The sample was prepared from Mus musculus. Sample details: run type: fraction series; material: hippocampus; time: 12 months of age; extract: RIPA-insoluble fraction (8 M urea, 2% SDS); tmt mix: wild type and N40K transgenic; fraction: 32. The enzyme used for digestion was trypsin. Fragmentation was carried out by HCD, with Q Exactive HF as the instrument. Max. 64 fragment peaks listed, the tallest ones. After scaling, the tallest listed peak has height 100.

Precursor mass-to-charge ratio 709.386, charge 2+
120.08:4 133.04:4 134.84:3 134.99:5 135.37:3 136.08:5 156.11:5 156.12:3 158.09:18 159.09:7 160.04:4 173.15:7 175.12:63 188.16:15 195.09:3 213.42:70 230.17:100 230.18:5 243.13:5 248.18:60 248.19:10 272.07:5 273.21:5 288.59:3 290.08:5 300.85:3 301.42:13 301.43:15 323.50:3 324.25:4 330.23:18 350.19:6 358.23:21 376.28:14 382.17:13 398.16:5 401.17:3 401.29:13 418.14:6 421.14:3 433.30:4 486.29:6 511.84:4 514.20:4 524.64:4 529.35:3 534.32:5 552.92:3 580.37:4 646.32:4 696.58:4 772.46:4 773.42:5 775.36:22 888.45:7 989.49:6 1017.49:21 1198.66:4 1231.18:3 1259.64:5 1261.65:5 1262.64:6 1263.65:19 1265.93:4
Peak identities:
| m/z | ion |
|---|---|
| 175.12 | y1 |
| 401.29 | y3 |
| 772.46 | y6 |
| 358.23 | b1 |
| 486.29 | b2 |
| 646.32 | b3 |
| 775.36 | b4 |
| 888.45 | b5 |
| 1017.49 | b6 |
| 158.09 | y1-NH3 |
| 330.23 | a1 |
| 989.49 | a6 |
| 418.14 | int. QC[Carbamidomethyl]E |
| 133.04 | imm. C(cam) |
| 230.17 | cleaved tag |
Putative peptide: [TMT6plex]-QQC[Carbamidomethyl]ELELLR
Chance of being right: 99%
Modifications: a TMT 6/10/11-plex tag on the N-terminus and carbamidomethylation on C3
Elemental formula: C57[13C]4H105N16[15N]O19S
Theoretical neutral mass: 1416.7598 Da
Protein: Pericentrin (Pcnt, P48725)
Precursor neutral mass: 1416.757 Da
Residues the ladder does not order: none